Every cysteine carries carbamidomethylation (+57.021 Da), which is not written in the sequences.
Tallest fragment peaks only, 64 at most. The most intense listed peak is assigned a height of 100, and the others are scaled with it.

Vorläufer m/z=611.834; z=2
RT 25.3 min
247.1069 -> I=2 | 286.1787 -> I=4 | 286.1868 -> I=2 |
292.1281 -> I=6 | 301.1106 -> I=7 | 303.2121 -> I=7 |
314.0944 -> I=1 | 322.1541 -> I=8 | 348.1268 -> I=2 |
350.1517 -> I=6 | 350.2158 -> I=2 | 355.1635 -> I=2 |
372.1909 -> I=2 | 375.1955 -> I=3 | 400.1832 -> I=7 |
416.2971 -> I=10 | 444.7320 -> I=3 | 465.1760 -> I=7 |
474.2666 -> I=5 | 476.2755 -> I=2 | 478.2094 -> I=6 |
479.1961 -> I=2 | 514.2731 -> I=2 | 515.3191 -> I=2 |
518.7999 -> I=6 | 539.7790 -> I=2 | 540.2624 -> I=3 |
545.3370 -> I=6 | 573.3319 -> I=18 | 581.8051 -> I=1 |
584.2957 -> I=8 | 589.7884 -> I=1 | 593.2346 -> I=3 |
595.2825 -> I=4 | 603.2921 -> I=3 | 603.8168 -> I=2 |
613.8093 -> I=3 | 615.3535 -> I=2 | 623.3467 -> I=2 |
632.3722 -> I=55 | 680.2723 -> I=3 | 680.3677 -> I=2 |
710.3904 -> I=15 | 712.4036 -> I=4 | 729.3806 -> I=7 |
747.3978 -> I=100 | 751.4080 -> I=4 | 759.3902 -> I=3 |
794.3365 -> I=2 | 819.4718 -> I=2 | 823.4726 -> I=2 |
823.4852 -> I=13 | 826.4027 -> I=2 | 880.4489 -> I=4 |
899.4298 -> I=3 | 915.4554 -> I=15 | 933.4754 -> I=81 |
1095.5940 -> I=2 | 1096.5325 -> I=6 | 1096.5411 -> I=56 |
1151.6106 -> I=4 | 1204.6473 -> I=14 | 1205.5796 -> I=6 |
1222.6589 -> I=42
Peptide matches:
- ADNVIHVVAER	0.90
Mods: none | Formula: C52H87N17O17 | Bonds covered: 8 of 10 | Protein match: Error-prone DNA polymerase (dnaE2, B8H427) | Neutral mass: 1221.653 Da | Order taken from the database: A9-R11
Assigned peaks: 375.1955 y_3 | 474.2666 y_4 | 573.3319 y_5 | 710.3904 y_6 | 823.4726 y_7 | 518.7999 y_9^2 | 1151.6106 y_10 | 301.1106 b_3 | 400.1832 b_4
Further peaks fit a co-eluting peptide: GAYWDSEIKR [z=2] - 292.1281 b_3 | 303.2121 y_2 | 416.2971 y_3 | 478.2094 b_4 | 545.3370 y_4 | 593.2346 b_5 | 632.3722 y_5 | 747.3978 y_6 | 933.4754 y_7 | 1096.5325 y_8

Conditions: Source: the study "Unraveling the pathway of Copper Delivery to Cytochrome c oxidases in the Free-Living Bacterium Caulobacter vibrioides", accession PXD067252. The sample was prepared from Caulobacter vibrioides NA1000. Sample conditions: strain: NA1000; material: whole cells. Cleavage enzyme: trypsin. Instrument used: timsTOF Pro.